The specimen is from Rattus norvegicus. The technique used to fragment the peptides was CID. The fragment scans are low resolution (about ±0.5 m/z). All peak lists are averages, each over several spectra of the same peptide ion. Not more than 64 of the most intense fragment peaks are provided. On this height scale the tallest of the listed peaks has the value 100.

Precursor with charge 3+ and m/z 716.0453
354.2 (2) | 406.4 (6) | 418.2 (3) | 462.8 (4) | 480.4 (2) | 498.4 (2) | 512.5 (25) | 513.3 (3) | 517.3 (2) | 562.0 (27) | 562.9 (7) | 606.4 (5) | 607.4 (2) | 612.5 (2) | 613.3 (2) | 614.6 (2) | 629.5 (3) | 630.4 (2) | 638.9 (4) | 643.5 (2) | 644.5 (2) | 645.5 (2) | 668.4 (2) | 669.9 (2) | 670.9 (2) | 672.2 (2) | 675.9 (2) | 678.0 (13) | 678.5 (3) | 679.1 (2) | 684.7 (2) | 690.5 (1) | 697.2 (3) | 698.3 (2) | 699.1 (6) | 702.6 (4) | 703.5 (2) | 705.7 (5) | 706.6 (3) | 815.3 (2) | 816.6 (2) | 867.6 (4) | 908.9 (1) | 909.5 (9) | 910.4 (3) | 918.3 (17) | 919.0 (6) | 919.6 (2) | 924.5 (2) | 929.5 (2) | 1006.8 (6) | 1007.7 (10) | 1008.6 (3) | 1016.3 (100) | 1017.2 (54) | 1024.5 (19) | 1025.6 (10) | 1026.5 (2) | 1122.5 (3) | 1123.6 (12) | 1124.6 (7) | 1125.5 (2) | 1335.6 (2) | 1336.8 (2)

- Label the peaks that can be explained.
  406.4 -> b8++, 418.2 -> b3, 462.8 -> b9++, 512.5 -> b10++, 562.0 -> b11++, 629.5 -> y6, 702.6 -> b14++, 867.6 -> b17++, 918.3 -> b18++, 1016.3 -> b20++, 1024.5 -> y10, 1025.6 -> y10 13C, 1122.5 -> b11, 1123.6 -> y11, 1124.6 -> y11 13C, 1335.6 -> y13

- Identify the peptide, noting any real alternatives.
  C(+57.02)EKPGAPALVVPALNSETPVP (firm)

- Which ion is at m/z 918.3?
  Ion: b18++. m/z: 918.3. Corresponds to the first 18 residues (CEKPGAPALVVPALNSET), charge 2+.

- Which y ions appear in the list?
  y6, y10, y11 and y13.

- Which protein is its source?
  Alpha-lactalbumin (Lalba, P00714), residues 139 to 159.

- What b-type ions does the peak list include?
  b3, b8, b9, b10, b11, b14, b17, b18 and b20.